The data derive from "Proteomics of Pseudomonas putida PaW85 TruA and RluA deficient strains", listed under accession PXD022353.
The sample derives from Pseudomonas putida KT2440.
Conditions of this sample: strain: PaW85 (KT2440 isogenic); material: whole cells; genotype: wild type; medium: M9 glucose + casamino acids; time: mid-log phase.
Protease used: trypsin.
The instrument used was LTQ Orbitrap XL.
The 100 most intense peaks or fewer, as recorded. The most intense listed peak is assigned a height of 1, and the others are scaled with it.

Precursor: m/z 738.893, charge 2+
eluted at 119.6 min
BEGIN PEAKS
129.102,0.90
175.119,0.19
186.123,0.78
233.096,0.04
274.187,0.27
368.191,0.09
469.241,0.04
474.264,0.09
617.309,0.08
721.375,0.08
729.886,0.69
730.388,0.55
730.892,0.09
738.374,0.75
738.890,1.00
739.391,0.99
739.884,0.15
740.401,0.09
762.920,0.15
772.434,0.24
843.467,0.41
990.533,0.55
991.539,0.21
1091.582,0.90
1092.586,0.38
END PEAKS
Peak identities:
175.119  y1+
186.123  internal-GK
274.187  y2+
368.191  b4-H2O+
469.241  b5-H2O+
474.264  y4+
729.886  precursor-H2O++
730.388  precursor-H2O++ 13C
730.892  precursor-H2O++ 13C2
738.890  precursor++
739.391  precursor++ 13C
772.434  y7+
843.467  y8+
990.533  y9+
991.539  y9+ 13C
1091.582  y10+
1092.586  y10+ 13C
Top candidate: EAGKTFANAIAEVR [very high]
PTMs: none
Theoretical neutral mass: 1475.7732 Da
Cleavages seen: 7 of 13
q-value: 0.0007
Protein's organism: Pseudomonas putida
Stretches of unproven order: E1-K4, N8-I10, A11-E12